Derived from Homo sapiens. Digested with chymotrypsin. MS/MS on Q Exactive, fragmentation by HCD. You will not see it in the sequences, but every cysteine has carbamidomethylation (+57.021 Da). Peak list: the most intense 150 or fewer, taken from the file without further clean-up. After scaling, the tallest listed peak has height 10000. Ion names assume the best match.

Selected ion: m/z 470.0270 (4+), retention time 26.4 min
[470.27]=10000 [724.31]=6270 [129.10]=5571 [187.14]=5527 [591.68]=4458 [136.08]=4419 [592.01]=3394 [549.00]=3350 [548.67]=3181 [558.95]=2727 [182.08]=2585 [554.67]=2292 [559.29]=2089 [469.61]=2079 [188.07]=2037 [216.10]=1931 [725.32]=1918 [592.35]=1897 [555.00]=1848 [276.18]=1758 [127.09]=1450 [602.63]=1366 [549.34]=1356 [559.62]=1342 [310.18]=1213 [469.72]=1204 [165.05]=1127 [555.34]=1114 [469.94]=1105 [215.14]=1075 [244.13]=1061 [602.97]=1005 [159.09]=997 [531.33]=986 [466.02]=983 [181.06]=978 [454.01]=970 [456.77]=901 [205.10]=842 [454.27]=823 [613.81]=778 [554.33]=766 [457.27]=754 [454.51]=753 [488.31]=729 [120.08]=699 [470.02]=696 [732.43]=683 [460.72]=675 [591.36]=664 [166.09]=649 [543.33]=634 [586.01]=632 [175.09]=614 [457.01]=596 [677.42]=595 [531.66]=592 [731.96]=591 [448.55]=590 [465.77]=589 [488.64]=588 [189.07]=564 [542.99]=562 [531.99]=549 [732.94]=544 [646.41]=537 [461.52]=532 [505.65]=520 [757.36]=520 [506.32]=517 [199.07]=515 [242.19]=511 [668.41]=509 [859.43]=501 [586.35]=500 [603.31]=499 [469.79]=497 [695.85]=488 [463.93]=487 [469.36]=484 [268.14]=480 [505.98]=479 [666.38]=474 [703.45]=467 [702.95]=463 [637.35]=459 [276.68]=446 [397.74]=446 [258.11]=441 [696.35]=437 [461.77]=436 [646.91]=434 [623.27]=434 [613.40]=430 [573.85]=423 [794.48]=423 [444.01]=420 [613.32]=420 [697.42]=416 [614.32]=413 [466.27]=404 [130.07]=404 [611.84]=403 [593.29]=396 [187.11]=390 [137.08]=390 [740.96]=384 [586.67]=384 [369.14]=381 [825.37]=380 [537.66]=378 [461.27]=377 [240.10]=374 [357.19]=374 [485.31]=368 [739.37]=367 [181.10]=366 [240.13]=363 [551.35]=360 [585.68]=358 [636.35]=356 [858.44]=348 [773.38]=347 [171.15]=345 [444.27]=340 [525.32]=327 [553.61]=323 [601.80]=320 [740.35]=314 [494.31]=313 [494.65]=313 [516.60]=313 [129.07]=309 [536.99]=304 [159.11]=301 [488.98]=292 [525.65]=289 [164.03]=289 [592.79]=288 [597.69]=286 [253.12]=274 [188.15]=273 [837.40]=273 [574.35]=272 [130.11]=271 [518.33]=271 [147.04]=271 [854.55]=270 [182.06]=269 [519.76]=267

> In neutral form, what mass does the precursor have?
Taking the proton mass 1.00728 off the m/z and then multiplying by 4 gives 1876.079 Da.

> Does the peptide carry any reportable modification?
The answer is no.

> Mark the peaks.
136.08 is Imm-Y; 137.08 is Imm-Y M+1; 182.08 is y_1+; 199.07 is b_2-NH3+; 216.10 is b_2+; 276.18 is y_4++; 276.68 is y_4++ M+1; 310.18 is y_2+; 397.74 is y_6++; 465.77 is precursor-NH3++++; 466.02 is precursor-NH3++++ M+1; 466.27 is precursor-NH3++++ M+2; 470.02 is precursor++++; 485.31 is internal IKKD; 518.33 is y_8++; 551.35 is y_4+; 554.67 is y_13+++; 555.00 is y_13+++ M+1; 555.34 is y_13+++ M+2; 573.85 is y_9-NH3++; 574.35 is y_9-NH3++ M+1; 646.41 is y_10++; 646.91 is y_10++ M+1; 666.38 is y_5+; 702.95 is y_11++; 703.45 is y_11++ M+1; 794.48 is y_6+

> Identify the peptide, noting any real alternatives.
SQEQIKQIKKDLKKY, probability 99%